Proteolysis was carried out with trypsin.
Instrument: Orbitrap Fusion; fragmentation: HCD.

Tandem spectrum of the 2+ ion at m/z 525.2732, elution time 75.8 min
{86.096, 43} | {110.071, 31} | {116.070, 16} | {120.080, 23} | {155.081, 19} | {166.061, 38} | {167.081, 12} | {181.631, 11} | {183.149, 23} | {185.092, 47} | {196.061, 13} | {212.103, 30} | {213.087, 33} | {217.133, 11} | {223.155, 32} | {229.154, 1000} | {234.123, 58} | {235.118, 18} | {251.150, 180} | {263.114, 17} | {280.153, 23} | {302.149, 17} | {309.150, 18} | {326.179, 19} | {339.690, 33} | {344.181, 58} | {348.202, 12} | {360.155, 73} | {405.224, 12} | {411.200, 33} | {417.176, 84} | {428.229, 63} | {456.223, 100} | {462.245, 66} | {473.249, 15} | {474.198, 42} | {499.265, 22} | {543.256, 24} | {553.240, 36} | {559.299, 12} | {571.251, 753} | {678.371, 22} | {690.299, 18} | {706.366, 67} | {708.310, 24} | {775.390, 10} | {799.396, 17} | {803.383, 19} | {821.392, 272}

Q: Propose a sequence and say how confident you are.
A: LHPGGPFDPL (very strong)

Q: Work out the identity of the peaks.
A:
| m/z | ion |
|---|---|
| 86.10 | imm(L/I) |
| 110.07 | imm(H) |
| 120.08 | imm(F) |
| 155.08 | internal PG |
| 185.09 | internal DP-28 |
| 212.10 | internal PGG |
| 213.09 | internal DP |
| 223.16 | a2 |
| 229.15 | y2 |
| 235.12 | internal HP |
| 251.15 | b2 |
| 280.15 | b6^2+ |
| 302.15 | internal GPF |
| 344.18 | y3 |
| 348.20 | b3 |
| 360.16 | internal PFD |
| 405.22 | b4 |
| 411.20 | b8^2+ |
| 417.18 | internal GPFD |
| 456.22 | internal PGGPF |
| 462.25 | b5 |
| 559.30 | b6 |
| 571.25 | internal PGGPFD |
| 678.37 | a7 |
| 706.37 | b7 |
| 799.40 | y8 |
| 803.38 | b8-18 |
| 821.39 | b8 |

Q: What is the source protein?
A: Chlorophyll a-b binding protein CP26, chloroplastic (LHCB5, Q9XF89), residues 200 to 209; number of other genes with the same peptide: 2.

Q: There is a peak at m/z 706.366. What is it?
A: What appears at m/z 706.366 is b7, namely the first 7 residues (LHPGGPF), charge 1+.

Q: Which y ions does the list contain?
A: y2, y3 and y8.